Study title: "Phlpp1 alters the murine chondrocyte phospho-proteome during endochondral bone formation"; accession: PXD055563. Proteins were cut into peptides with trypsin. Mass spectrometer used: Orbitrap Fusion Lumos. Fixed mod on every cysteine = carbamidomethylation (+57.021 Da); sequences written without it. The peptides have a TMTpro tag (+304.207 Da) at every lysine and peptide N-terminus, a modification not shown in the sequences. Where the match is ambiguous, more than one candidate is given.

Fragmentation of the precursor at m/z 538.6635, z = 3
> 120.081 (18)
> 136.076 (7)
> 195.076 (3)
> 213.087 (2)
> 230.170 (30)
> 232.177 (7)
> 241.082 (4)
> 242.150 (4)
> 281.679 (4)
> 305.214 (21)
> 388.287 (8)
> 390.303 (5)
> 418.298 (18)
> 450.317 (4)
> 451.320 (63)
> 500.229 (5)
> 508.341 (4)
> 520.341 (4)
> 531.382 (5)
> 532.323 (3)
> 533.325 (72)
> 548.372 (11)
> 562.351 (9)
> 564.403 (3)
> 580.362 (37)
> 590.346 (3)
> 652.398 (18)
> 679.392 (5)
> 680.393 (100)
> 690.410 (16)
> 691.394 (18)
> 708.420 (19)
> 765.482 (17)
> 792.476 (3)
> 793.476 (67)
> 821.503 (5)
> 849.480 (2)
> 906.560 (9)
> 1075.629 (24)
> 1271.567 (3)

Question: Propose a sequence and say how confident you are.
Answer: LDFLLQEK
Conf.: 0.99

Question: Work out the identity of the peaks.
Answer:
- 451.320: y1 +K
- 580.362: y2 +E
- 708.420: y3 +Q
- 821.503: y4 +L
- 418.298: b1 +L
- 533.325: b2 +D
- 680.393: b3 +F
- 793.476: b4 +L
- 906.560: b5 +L
- 562.351: y2-H2O
- 281.679: y2-H2O++
- 690.410: y3-H2O
- 691.394: y3-NH3
- 532.323: y6-H2O++
- 390.303: a1
- 652.398: a3
- 765.482: a4
- 242.150: int(LQ)
- 120.081: F immonium
- 305.214: cleaved tag